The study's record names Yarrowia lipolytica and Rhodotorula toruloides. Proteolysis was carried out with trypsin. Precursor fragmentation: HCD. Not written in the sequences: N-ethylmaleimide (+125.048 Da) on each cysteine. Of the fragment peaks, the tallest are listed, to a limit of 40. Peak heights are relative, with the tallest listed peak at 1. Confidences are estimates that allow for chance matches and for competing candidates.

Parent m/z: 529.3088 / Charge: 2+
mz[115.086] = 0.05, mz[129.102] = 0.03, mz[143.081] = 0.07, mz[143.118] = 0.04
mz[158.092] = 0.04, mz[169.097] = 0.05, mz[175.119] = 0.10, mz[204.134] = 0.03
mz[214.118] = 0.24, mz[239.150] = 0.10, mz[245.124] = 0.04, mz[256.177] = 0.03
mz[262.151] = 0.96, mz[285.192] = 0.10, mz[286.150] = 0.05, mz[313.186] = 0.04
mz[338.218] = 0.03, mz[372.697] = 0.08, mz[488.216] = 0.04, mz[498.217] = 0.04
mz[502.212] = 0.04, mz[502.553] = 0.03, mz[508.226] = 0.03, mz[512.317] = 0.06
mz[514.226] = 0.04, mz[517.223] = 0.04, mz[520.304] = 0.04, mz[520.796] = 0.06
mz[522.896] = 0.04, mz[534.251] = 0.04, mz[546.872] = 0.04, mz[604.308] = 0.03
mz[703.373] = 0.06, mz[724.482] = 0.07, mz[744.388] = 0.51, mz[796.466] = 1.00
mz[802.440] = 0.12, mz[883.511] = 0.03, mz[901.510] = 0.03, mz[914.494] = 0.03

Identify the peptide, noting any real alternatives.
VRVVLNDSR - 0.99

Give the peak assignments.
b7 at 796.466 | y2 at 262.151 | y7 at 802.440 | y1 at 175.119 | b2-NH3 at 239.150 | precursor-NH3 2+ at 520.796 | y6 at 703.373 | y1-NH3 at 158.092 | y2-NH3 at 245.124 | precursor-H2O 2+ at 520.304 | b2 at 256.177 | b3-NH3 at 338.218 | y5 at 604.308
Another precursor seems to contribute: AAAVPIENGSK, charge 2, m/z 528.79; its peaks: b2 at 143.081 | b3 at 214.118 | b4 at 313.186 | y5 at 534.251 | y7 at 744.388 | y9 at 914.494